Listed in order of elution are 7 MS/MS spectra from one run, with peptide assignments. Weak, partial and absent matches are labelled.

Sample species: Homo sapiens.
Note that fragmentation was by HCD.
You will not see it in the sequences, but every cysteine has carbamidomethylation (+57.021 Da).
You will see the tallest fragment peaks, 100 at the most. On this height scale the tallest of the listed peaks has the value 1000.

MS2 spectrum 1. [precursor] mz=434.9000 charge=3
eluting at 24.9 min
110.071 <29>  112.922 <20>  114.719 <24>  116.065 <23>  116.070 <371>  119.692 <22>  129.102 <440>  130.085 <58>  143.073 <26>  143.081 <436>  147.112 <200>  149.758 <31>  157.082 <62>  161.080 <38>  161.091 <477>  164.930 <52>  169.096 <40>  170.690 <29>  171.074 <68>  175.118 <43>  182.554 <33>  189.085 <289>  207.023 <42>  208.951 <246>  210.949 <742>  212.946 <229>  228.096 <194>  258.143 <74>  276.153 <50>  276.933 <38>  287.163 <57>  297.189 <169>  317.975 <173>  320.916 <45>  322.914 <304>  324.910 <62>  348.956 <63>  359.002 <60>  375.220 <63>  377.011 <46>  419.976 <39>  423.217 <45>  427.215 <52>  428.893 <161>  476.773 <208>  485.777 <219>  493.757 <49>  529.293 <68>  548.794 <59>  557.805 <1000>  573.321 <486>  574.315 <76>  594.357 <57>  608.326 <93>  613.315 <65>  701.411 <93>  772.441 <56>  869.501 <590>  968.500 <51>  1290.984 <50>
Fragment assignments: 129.102 is y1-18 | 130.085 is y1-17 | 147.112 is y1 | 161.091 is a2 | 169.096 is int. PA | 171.074 is b2-18 | 189.085 is b2 | 228.096 is b3-18 | 258.143 is y2-18 | 276.153 is y2 | 287.163 is y5(2+) | 297.189 is int. PAK | 375.220 is y3 | 427.215 is int. PTVE | 428.893 is p-18(3+) | 476.773 is y9-18(2+) | 485.777 is y9(2+) | 529.293 is y10(2+) | 548.794 is y11-18(2+) | 557.805 is y11(2+) | 573.321 is y5 | 594.357 is int. PAKPTV | 608.326 is y12(2+) | 701.411 is y6 | 869.501 is y8
Sequence: STGSTPAKPTVEK, probability 99%
Calculated mass: 1301.6827 Da | Mass error: -3.5 ppm | Species: Homo sapiens

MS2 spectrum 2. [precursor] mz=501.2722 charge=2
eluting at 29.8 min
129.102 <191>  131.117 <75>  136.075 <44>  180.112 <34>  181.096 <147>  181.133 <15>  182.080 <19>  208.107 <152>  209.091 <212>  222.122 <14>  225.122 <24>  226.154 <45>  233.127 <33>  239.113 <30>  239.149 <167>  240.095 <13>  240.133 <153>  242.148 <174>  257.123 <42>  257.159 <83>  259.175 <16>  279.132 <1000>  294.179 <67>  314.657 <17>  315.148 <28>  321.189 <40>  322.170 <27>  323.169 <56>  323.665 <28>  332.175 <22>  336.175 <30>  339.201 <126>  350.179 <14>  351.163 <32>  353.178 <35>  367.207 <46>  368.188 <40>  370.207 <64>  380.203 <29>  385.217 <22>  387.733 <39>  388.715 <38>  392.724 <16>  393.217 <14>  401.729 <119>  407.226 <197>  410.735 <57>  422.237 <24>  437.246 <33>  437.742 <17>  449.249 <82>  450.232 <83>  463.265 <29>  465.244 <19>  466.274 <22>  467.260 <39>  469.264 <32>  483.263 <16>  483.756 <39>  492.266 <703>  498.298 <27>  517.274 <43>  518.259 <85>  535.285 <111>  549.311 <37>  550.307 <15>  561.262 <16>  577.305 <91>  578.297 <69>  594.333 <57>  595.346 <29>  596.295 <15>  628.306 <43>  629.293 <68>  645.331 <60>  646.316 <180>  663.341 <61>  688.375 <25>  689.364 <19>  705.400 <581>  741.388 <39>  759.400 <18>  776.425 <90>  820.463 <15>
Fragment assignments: 136.075 is immonium Y | 182.080 is y1 | 208.107 is b2-18 | 209.091 is b2-17 | 226.154 is int. KP | 242.148 is int. LQ | 257.123 is int. QQ | 257.159 is int. QK | 279.132 is y2 | 321.189 is b3-18 | 322.170 is b3-17 | 323.665 is y5-17(2+) | 332.175 is y5(2+) | 339.201 is b3 | 370.207 is int. LQQ | 380.203 is y6-17(2+) | 385.217 is int. QQK | 388.715 is y6(2+) | 401.729 is b7-18(2+) | 407.226 is y3 | 410.735 is b7(2+) | 437.246 is y7(2+) | 449.249 is b4-18 | 450.232 is b4-17 | 467.260 is b4 | 492.266 is p-18(2+) | 498.298 is int. LQQK | 517.274 is y4-18 | 518.259 is y4-17 | 535.285 is y4 | 577.305 is b5-18 | 646.316 is y5-17 | 663.341 is y5 | 705.400 is b6-18 | 759.400 is y6-17 | 776.425 is y6 | 820.463 is b7
Sequence: QPLQQKPY, probability 99%
Calculated mass: 1000.5342 Da | Mass error: -4.3 ppm | Species: Homo sapiens

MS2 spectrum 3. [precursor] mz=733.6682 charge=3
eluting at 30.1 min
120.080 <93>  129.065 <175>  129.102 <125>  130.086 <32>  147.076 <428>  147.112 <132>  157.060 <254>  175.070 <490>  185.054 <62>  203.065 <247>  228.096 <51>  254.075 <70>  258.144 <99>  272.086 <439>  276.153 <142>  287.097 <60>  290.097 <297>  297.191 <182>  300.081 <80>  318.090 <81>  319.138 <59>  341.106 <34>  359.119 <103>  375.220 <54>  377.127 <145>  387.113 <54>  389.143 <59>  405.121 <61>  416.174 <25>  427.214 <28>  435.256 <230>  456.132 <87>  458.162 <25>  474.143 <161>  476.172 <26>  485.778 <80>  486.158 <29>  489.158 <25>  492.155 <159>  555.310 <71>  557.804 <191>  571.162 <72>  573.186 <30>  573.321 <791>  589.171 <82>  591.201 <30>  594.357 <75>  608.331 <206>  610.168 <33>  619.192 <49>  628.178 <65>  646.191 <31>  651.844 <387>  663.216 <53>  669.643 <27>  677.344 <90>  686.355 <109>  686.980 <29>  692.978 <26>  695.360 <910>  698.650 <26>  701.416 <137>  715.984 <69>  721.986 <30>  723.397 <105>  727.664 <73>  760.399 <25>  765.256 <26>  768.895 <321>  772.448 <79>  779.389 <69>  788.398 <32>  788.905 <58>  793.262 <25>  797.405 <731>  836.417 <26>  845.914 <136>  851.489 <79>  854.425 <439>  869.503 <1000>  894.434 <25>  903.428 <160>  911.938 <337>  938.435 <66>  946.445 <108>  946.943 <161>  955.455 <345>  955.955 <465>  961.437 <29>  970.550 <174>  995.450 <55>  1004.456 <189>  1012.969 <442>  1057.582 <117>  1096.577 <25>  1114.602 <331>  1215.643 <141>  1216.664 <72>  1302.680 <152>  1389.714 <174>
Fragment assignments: 120.080 is immonium F | 129.102 is y1-18 | 130.086 is y1-17 | 147.076 is a2 | 147.112 is y1 | 157.060 is b2-18 | 175.070 is b2 | 185.054 is int. SD-18 | 203.065 is int. SD | 258.144 is y2-18 | 272.086 is b3-18 | 276.153 is y2 | 287.097 is int. DNG | 290.097 is b3 | 297.191 is int. PAK | 300.081 is int. DSD-18 | 318.090 is int. DSD | 319.138 is int. NGF | 359.119 is b4-18 | 375.220 is y3 | 377.127 is b4 | 405.121 is int. SDSD | 427.214 is int. PTVE | 435.256 is y8(2+) | 474.143 is b5-18 | 485.778 is y9(2+) | 492.155 is b5 | 555.310 is y5-18 | 557.804 is y11(2+) | 573.321 is y5 | 589.171 is b6-17 | 594.357 is int. PAKPTV | 608.331 is y12(2+) | 646.191 is b7-17 | 651.844 is y13(2+) | 663.216 is b7 | 686.355 is y14-18(2+) | 695.360 is y14(2+) | 701.416 is y6 | 727.664 is p-18(3+) | 768.895 is y15(2+) | 772.448 is y7 | 788.398 is y16-18(2+) | 788.905 is y16-18(2+) iso1 | 793.262 is b8-17 | 797.405 is y16(2+) | 845.914 is y17-17(2+) | 851.489 is y8-18 | 854.425 is y17(2+) | 869.503 is y8 | 903.428 is y18-17(2+) | 911.938 is y18(2+) | 946.445 is y19-18(2+) | 946.943 is y19-17(2+) | 955.455 is y19(2+) | 955.955 is y19(2+) iso1 | 970.550 is y9 | 1004.456 is y20-17(2+) | 1012.969 is y20(2+) | 1057.582 is y10 | 1114.602 is y11 | 1215.643 is y12 | 1302.680 is y13 | 1389.714 is y14
Sequence: SSDSDNGFSSTGSTPAKPTVEK, probability 99%
Calculated mass: 2197.9975 Da | Mass error: -6.7 ppm | Species: Homo sapiens

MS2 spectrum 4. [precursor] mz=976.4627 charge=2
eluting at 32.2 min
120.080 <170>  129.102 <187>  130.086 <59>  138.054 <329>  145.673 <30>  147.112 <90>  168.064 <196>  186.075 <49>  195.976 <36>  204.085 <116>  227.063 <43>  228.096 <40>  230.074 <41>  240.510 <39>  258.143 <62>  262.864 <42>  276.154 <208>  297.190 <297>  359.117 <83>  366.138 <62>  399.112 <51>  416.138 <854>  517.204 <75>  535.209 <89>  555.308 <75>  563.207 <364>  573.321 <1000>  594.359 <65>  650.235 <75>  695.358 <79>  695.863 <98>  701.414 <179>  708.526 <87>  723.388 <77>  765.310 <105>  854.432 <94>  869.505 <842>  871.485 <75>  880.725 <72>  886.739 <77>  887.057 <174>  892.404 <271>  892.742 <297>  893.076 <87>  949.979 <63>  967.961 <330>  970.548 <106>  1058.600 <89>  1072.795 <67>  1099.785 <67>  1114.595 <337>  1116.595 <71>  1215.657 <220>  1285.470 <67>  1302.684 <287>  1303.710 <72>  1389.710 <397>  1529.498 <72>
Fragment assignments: 120.080 is immonium F | 129.102 is y1-18 | 130.086 is y1-17 | 147.112 is y1 | 227.063 is b2-18 | 230.074 is int. DN | 258.143 is y2-18 | 276.154 is y2 | 297.190 is int. PAK | 359.117 is b3 | 399.112 is b4-17 | 416.138 is b4 | 535.209 is a5 | 555.308 is y5-18 | 563.207 is b5 | 573.321 is y5 | 594.359 is int. PAKPTV | 650.235 is b6 | 695.358 is y14(2+) | 695.863 is y14(2+) iso1 | 701.414 is y6 | 854.432 is y17(2+) | 869.505 is y8 | 970.548 is y9 | 1114.595 is y11 | 1215.657 is y12 | 1302.684 is y13 | 1389.710 is y14
Sequence: [Acetyl]-SDNGFSSTGSTPAKPTVEK, probability 99%
Calculated mass: 1950.9171 Da | Mass error: -3.2 ppm | Species: Homo sapiens

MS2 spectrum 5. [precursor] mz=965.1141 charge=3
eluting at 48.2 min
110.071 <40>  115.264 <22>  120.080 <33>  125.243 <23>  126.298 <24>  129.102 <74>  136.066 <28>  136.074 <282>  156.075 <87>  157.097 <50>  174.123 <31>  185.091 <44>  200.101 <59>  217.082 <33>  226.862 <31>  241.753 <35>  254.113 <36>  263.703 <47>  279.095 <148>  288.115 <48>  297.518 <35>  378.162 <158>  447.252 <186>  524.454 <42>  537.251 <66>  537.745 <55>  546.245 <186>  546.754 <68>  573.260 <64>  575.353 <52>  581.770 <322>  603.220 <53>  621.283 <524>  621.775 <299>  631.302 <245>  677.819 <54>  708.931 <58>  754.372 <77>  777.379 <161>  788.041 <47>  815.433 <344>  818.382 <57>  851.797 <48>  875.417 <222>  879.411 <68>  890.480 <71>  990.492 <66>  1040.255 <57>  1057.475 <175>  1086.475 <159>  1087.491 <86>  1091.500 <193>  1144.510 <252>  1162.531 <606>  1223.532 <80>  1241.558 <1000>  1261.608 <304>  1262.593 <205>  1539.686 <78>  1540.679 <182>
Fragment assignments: 110.071 is immonium H | 120.080 is immonium F | 136.074 is immonium Y | 156.075 is y1 | 157.097 is int. PS-28 | 185.091 is int. PS | 217.082 is int. TD | 279.095 is int. YD | 288.115 is int. TDA | 378.162 is int. FET | 537.251 is b9-18(2+) | 537.745 is b9-17(2+) | 546.245 is b9(2+) | 573.260 is b10-17(2+) | 581.770 is b10(2+) | 603.220 is int. PSSSED | 621.283 is y11(2+) | 631.302 is b11(2+) | 677.819 is y12(2+) | 754.372 is y6 | 818.382 is b14-17(2+) | 875.417 is b7 | 1057.475 is y9 | 1091.500 is b9 | 1144.510 is y10 | 1162.531 is b10 | 1223.532 is y11-18 | 1241.558 is y11 | 1261.608 is b11 | 1539.686 is b13
Sequence: KLQDNFETDAVYDLPSSSEDQLLEH, probability 90%
Calculated mass: 2892.3301 Da | Mass error: -3.3 ppm | Species: Homo sapiens

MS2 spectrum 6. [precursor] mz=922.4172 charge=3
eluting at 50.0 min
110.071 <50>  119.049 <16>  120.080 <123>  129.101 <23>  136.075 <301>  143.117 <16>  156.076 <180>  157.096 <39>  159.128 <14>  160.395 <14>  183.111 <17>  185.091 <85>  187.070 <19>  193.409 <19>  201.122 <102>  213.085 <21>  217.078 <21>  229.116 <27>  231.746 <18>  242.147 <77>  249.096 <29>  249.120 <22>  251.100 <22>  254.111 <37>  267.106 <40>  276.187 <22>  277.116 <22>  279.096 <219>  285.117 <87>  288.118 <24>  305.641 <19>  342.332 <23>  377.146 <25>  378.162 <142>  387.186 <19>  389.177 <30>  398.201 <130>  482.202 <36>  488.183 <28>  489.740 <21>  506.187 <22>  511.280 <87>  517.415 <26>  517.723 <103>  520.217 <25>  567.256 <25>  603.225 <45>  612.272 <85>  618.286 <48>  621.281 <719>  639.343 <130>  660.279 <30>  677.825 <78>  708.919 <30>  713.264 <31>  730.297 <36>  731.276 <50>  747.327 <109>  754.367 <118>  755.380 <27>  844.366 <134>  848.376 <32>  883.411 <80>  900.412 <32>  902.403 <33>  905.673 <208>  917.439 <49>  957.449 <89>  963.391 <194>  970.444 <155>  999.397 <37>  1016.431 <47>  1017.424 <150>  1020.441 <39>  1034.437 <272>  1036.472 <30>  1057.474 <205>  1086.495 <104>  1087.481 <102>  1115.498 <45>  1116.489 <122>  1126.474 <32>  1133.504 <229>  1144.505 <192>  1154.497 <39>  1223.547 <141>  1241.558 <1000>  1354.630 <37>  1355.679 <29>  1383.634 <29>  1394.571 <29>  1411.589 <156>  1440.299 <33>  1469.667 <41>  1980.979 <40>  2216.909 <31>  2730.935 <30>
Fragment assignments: 110.071 is immonium H | 120.080 is immonium F | 136.075 is immonium Y | 156.076 is y1 | 157.096 is int. PS-28 | 185.091 is int. PS | 187.070 is int. DA | 201.122 is int. DL-28 | 229.116 is int. DL | 242.147 is b2 | 249.120 is int. FE-28 | 251.100 is int. YD-28 | 267.106 is y2-18 | 277.116 is int. FE | 279.096 is int. YD | 285.117 is y2 | 288.118 is int. TDA | 377.146 is int. DNF | 378.162 is int. FET | 387.186 is int. TDAV | 398.201 is y3 | 506.187 is int. DNFE | 511.280 is y4 | 603.225 is int. PSSSED | 612.272 is y11-18(2+) | 618.286 is b5 | 621.281 is y11(2+) | 639.343 is y5 | 677.825 is y12(2+) | 730.297 is b6-17 | 747.327 is b6 | 754.367 is y6 | 848.376 is b7 | 883.411 is y7 | 970.444 is y8 | 1016.431 is b9-18 | 1034.437 is b9 | 1057.474 is y9 | 1115.498 is b10-18 | 1133.504 is b10 | 1144.505 is y10 | 1223.547 is y11-18 | 1241.558 is y11 | 1354.630 is y12 | 1394.571 is b12-17 | 1411.589 is b12 | 1469.667 is y13
Sequence: LQDNFETDAVYDLPSSSEDQLLEH, probability 99%
Calculated mass: 2764.2352 Da | Mass error: -1.9 ppm | Species: Homo sapiens

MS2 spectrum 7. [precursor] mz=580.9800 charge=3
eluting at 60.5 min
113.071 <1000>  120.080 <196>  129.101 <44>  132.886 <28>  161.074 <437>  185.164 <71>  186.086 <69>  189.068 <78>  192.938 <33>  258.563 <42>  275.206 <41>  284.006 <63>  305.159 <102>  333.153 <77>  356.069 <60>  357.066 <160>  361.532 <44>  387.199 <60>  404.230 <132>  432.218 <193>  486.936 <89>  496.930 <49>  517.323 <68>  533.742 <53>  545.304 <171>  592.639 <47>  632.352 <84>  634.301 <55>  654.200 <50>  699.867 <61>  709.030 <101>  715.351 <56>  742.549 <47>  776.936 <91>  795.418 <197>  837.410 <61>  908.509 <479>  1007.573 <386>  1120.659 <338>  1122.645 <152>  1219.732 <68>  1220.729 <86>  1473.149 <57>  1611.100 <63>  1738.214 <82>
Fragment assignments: 120.080 is immonium F | 129.101 is y1-18 | 161.074 is a2 | 186.086 is int. GGA | 189.068 is b2 | 275.206 is y2 | 333.153 is int. GGAF | 632.352 is y5 | 715.351 is b8-18 | 795.418 is y6 | 908.509 is y7 | 1007.573 is y8 | 1120.659 is y9 | 1219.732 is y10 | 1220.729 is y10 iso1
Sequence: GMGGAFVLVLYDEIKK via the M+1 peak, probability 70% / [Acetyl]-M[Oxidation]GGAFVLVLYDEIKK, probability 15% / [Acetyl]-M[Oxidation]GGAFVLVLYDELKK, probability 5%